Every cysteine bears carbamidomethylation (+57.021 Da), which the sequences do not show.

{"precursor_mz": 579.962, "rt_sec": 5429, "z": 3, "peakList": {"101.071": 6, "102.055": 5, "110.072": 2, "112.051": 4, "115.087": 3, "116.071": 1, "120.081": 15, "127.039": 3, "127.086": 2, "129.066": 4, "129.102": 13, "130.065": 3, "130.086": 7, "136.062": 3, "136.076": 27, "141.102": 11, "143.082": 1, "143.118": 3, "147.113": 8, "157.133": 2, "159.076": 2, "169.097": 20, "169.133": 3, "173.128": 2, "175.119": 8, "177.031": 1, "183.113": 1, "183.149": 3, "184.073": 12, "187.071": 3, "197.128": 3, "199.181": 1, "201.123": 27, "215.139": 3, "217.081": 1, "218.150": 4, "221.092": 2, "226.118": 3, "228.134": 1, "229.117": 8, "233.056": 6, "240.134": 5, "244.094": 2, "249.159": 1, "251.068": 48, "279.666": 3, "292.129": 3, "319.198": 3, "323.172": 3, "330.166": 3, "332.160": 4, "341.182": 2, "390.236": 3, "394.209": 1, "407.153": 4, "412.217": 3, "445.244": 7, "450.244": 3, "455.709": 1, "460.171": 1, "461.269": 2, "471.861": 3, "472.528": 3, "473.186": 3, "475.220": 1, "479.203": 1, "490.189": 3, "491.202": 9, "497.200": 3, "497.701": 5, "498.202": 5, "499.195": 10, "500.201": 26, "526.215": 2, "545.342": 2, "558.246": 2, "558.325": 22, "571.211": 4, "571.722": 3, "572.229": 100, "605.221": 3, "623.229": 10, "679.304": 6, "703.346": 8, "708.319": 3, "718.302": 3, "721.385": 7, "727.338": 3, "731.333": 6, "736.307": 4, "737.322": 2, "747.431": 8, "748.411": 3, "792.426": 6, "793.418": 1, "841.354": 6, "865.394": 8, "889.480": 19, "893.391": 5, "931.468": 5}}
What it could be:
1. YGADTDILPAYPAATAK - very strong, 99%
Modified residues: none
Formula: C79H120N18O26
Monoisotopic mass: 1736.8621 Da
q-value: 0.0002
Protein: Glutathione S-transferase (D9Q98_006991, A0A9D4TJ90)
What each peak is:
* 147.113 = y1 +K
* 218.150 = y2 +A
* 319.198 = y3 +T
* 390.236 = y4 +A
* 461.269 = y5 +A
* 558.325 = y6 +P
* 279.666 = y6²⁺
* 721.385 = y7 +Y
* 792.426 = y8 +A
* 889.480 = y9 +P
* 445.244 = y9²⁺
* 221.092 = b2 +YG
* 292.129 = b3 +A
* 407.153 = b4 +D
* 623.229 = b6 +TD
* 736.307 = b7 +I
* 129.102 = y1-H2O
* 130.086 = y1-NH3
* 201.123 = y2-NH3
* 490.189 = b5-H2O
* 605.221 = b6-H2O
* 718.302 = b7-H2O
* 708.319 = a7
* 240.134 = int PAA
* 244.094 = int GAD
* 330.166 = int TDI
* 332.160 = int PAY
* 341.182 = int PAAT
* 412.217 = int PAATA
* 136.076 = Y immonium

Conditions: Material from Chlorella vulgaris was analysed. Recorded for this sample: material: whole cells; treatment: spark discharge; extract: pellet; time: directly processed. Digestion: trypsin. Spectra were recorded on Q Exactive using HCD fragmentation.